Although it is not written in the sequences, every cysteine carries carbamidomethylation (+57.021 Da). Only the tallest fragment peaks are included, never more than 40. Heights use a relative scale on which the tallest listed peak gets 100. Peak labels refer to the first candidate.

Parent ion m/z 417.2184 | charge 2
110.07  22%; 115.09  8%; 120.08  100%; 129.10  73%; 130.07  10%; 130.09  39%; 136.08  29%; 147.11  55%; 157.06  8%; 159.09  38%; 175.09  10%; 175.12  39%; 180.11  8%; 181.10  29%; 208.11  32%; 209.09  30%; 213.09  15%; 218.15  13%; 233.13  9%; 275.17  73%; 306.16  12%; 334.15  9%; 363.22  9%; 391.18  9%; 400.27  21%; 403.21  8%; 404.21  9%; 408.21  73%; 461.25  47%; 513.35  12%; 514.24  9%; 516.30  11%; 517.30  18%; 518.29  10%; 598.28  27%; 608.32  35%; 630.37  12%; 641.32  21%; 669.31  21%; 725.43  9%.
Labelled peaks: 147.11 = y1 +K | 218.15 = y2 +A | 275.17 = y3 +G | 461.25 = y4 +W | 608.32 = y5 +F | 129.10 = y1-18 | 130.09 = y1-17 | 208.11 = b2-18 | 209.09 = b2-17 | 598.28 = b5-18 | 669.31 = b6-18 | 408.21 = p-18(2+) | 306.16 = int(FW-28) | 334.15 = int(FW) | 391.18 = int(FWG) | 120.08 = immonium F | 159.09 = immonium W
Likeliest peptide: QPFWGAK
Confidence in the match: high
Other candidates: nothing close
PTMs: none
Chemical formula: C41H56N10O9
Calculated mass: 832.4232 Da
Error: -1.1 ppm
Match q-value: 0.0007
Protein: Glycerophosphoinositol inositolphosphodiesterase GDPD2 (Gdpd2, Q9ESM6)
Species: Mus musculus
Precursor neutral mass: 832.422 Da
Order not fixed by the main ion series: Q1-P2

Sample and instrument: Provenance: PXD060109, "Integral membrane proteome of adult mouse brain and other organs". This sample is of Mus musculus origin. Sample conditions: genotype: wild type; material: intestine; extract: integral membrane fraction (carbonate-extracted); time: adult. Protein digestion was performed with trypsin.